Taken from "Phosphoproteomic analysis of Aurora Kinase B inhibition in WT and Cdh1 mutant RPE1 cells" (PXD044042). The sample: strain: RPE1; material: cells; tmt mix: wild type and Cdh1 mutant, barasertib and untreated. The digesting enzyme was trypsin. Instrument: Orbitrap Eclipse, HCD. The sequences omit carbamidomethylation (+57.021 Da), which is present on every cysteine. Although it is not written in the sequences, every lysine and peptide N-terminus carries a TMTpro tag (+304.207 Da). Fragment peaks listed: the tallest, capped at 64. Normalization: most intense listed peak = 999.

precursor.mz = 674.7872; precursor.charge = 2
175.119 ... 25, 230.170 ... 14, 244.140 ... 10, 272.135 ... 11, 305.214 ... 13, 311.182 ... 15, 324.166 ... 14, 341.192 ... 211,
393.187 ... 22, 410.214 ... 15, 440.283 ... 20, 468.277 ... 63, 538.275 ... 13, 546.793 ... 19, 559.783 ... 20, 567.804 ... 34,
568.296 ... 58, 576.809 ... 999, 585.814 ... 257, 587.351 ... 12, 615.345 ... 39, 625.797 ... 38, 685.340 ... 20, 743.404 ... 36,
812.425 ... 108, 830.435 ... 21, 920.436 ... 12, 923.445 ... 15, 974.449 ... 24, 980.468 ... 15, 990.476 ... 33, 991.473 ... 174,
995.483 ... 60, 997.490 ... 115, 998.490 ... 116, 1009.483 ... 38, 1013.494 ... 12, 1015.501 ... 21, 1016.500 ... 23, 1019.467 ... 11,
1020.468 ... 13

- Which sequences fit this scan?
  YFQS(ph)PS(ph)R (0.99)

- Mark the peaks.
  * 175.119 = y1
* 244.140 = y2-H3PO4
* 305.214 = whole tag
* 341.192 = y3-H3PO4
* 440.283 = a1
* 468.277 = b1
* 587.351 = a2
* 615.345 = b2
* 625.797 = precursor-H3PO4²⁺
* 743.404 = b3
* 812.425 = b4-H3PO4